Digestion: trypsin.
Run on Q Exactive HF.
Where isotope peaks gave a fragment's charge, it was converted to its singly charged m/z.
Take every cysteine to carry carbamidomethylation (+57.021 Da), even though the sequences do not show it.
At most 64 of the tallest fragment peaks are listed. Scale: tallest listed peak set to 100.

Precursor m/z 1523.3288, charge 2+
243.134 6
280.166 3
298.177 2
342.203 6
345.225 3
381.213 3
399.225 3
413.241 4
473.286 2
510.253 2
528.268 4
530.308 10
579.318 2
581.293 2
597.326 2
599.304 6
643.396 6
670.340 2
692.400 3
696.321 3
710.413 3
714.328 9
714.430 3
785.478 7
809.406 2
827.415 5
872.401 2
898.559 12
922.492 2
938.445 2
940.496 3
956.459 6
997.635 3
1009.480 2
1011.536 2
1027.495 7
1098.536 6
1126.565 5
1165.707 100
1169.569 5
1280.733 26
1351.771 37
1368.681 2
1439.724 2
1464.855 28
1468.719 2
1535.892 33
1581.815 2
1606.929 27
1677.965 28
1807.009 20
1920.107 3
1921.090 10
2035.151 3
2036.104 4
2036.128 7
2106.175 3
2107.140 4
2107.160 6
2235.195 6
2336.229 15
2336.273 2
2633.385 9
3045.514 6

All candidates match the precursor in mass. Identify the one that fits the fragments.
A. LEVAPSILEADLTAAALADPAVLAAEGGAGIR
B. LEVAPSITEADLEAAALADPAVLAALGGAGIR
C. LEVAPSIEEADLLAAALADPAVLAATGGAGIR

Candidate B.

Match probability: 99%
Annotated peaks: b(2) 243.134; int. PSI-H2O 280.166; int. PSI 298.177; b(3) 342.203; y(3) 345.225; int. PSIT 399.225; b(4) 413.241; y(5) 473.286; int. PSITE 528.268; y(6) 530.308; b(6)-H2O 579.318; b(6) 597.326; int. PSITEA 599.304; y(7) 643.396; b(7)-H2O 692.400; b(7) 710.413; y(8) 714.430; y(9) 785.478; y(10) 898.559; b(9)-H2O 922.492; b(9) 940.496; y(11) 997.635; b(10) 1011.536; b(11) 1126.565; y(13) 1165.707; y(14) 1280.733; y(15) 1351.771; b(13) 1368.681; b(14) 1439.724; y(16) 1464.855; y(17) 1535.892; b(16) 1581.815; y(18) 1606.929; y(19) 1677.965; y(20) 1807.009; y(21) 1920.107; y(22) 2035.151; y(23) 2106.175; y(24) 2235.195; y(25) 2336.229; y(28) 2633.385